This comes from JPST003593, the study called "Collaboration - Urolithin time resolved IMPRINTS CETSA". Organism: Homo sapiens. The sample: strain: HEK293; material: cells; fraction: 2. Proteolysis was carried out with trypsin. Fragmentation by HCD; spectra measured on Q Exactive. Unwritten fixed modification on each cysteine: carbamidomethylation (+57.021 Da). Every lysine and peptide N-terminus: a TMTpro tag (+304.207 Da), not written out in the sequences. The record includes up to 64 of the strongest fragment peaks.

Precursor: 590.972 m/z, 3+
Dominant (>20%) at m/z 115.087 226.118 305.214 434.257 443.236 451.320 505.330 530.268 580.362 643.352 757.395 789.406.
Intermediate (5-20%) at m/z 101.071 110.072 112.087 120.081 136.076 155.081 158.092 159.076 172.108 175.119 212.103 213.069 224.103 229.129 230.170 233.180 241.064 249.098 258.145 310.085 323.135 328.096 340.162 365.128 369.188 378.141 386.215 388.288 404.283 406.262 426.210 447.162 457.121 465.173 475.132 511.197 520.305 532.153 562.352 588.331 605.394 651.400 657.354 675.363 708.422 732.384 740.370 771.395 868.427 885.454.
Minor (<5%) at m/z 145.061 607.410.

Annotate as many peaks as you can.
175.119 is y1 +R | 386.215 is y4 +PGG | 443.236 is y5 +G | 530.268 is y6 +S | 643.352 is y7 +L | 757.395 is y8 +N | 885.454 is y9 +Q | 434.257 is b1 +E | 588.331 is b3 +PG | 675.363 is b4 +S | 732.384 is b5 +G | 789.406 is b6 +G | 158.092 is y1-NH3 | 369.188 is y4-NH3 | 426.210 is y5-NH3 | 740.370 is y8-NH3 | 868.427 is y9-NH3 | 657.354 is b4-H2O | 771.395 is b6-H2O | 406.262 is a1 | 145.061 is int. GS | 155.081 is int. PG | 212.103 is int. GGP | 226.118 is int. PQ | 258.145 is int. LSG | 340.162 is int. PQN | 101.071 is immonium Q | 112.087 is immonium R-NH3 | 305.214 is whole tag

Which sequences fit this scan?
EPGSGGPQNLSGPGGR - 99%

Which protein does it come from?
Nonsense-mediated mRNA decay factor SMG9 (SMG9, Q9H0W8), residues 22 to 37.

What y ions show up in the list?
y1, y4, y5, y6, y7, y8 and y9.

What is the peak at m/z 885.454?
m/z 885.454 = y9; the last 9 residues (QNLSGPGGR), charge 1+.